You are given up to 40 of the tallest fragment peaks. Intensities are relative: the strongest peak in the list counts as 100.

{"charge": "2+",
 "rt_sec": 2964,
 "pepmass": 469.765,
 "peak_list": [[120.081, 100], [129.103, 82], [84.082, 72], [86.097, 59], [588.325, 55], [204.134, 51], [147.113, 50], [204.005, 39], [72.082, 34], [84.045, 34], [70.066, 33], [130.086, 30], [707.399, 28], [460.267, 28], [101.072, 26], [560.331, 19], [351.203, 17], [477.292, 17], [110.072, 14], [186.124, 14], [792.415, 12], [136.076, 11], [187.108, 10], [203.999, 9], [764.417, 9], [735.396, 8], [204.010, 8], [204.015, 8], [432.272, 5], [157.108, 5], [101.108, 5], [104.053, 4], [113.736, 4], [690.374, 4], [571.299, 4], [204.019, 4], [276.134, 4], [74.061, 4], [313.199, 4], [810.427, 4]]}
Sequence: RGVFQFGK - 0.99
Chemical formula: C44H67N13O10
Neutral mass: 937.515 Da
Order not fixed by the main ion series: R1-V3
Marked peaks: [(72.082, "Imm-V"), (84.045, "Imm-Q-NH3"), (84.082, "Imm-K-NH3"), (101.072, "Imm-Q"), (101.108, "Imm-K"), (120.081, "Imm-F"), (129.103, "y1-H2O"), (130.086, "y1-NH3"), (147.113, "y1"), (186.124, "y2-H2O"), (187.108, "y2-NH3"), (204.134, "y2"), (276.134, "internal FQ"), (313.199, "b3"), (351.203, "y3"), (432.272, "a4"), (460.267, "b4"), (560.331, "a5"), (571.299, "b5-NH3"), (588.325, "b5"), (707.399, "a6"), (735.396, "b6"), (764.417, "a7"), (792.415, "b7")]

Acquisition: The peptides come from proteins digested with trypsin. Note that the instrument was Q Exactive.